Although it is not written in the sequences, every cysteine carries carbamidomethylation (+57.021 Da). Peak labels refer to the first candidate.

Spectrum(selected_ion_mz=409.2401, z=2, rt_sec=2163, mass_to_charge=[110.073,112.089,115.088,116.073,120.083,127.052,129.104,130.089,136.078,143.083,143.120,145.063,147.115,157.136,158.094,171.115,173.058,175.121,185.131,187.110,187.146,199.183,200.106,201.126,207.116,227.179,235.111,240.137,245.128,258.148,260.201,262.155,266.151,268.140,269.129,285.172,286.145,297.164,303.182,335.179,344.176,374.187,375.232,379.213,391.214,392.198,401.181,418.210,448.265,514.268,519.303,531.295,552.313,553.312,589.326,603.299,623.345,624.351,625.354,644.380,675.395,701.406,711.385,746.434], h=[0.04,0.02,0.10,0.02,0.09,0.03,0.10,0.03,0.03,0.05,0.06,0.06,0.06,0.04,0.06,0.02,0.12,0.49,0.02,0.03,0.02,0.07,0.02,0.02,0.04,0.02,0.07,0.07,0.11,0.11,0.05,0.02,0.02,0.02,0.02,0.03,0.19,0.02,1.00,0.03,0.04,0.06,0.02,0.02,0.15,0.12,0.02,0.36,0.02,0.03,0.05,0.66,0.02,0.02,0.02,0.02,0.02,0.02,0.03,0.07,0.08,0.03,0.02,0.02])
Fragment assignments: y1 = 147.12; y3 = 335.18; y4 = 448.27; y5 = 519.30; y7 = 675.40; y8 = 746.43; b2 = 143.08; b3 = 200.11; y1-H2O = 129.10; y1-NH3 = 130.09; a2 = 115.09
First choice: AAGVALGMK (fairly confident, 90%)
Modifications: none
Precursor error: +15.7 ppm
Bond coverage: 7 of 8
Neutral mass: 816.466 Da
Termini: one end was not made by the enzyme
Order not shown by the fragments: G7-M8

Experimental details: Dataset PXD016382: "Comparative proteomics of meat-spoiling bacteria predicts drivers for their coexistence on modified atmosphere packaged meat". Sample conditions: material: bacterial cells; medium: meat simulation medium; time: exponential growth phase. Cleavage enzyme: trypsin. Run on Q Exactive HF-X, fragmented with HCD.